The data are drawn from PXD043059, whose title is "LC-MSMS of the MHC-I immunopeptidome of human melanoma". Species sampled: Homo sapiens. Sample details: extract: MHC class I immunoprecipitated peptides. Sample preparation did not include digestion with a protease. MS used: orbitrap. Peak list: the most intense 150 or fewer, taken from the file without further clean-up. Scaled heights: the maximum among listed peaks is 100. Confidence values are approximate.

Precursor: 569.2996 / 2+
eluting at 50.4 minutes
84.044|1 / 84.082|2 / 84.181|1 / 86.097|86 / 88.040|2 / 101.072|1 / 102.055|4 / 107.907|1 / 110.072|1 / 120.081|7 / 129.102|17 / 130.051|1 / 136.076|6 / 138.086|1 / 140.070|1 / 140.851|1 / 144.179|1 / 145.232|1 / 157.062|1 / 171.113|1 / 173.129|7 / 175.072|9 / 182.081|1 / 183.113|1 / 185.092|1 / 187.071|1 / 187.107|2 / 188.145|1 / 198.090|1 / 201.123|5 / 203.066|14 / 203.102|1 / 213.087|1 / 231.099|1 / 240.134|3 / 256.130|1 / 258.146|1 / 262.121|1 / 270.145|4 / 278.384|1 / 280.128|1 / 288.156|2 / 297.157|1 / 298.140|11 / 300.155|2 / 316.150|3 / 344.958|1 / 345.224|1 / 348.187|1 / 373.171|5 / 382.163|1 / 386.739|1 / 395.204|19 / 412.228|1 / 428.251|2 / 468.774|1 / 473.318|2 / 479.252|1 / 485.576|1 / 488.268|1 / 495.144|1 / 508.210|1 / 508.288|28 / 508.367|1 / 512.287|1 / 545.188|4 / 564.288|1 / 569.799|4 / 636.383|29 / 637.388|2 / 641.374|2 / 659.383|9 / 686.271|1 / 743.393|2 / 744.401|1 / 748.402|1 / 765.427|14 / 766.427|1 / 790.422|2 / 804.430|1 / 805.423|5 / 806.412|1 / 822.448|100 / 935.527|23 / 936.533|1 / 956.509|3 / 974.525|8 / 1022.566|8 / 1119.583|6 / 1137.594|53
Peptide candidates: {"DSIGEKLGRY": "99%"}
Mods: none
Chemical formula: C49H80N14O17
Theoretical neutral mass: 1136.5826 Da
Error: +1.8 ppm
Matched intensity: 82%
Cleavages seen: 8 of 9
Protein match: Protein MON2 homolog (MON2, Q7Z3U7)
Protein positions: 1213-1222
Measured neutral mass: 1136.585 Da
Residues the ladder does not order: G8-R9
Ion assignments:
- y1, 182.081
- y3, 395.204
- y4, 508.288
- y5, 636.383
- y6, 765.427
- y7, 822.448
- y8, 935.527
- y9, 1022.566
- b2, 203.066
- b3, 316.150
- b4, 373.171
- b7, 743.393
- b9, 956.509
- y6-NH3, 748.402
- y7-H2O, 804.430
- y7-NH3, 805.423
- b3-H2O, 298.140
- a1, 88.040
- a2, 175.072
- a3, 288.156
- parent, 1137.594
- int. IG, 171.113
- int. SI-CO, 173.129
- int. SI-H2O, 183.113
- int. GE, 187.071
- int. SI, 201.123
- int. EK-H2O, 240.134
- int. EK, 258.146
- int. IGE, 300.155
- int. IGEK, 428.251
- E-H2O immonium, 84.044
- K-NH3 immonium, 84.082
- L/I immonium, 86.097
- E immonium, 102.055
- Y immonium, 136.076
- y5 isotope, 637.388
- b7 isotope, 744.401
- y6 isotope, 766.427
- y8 isotope, 936.533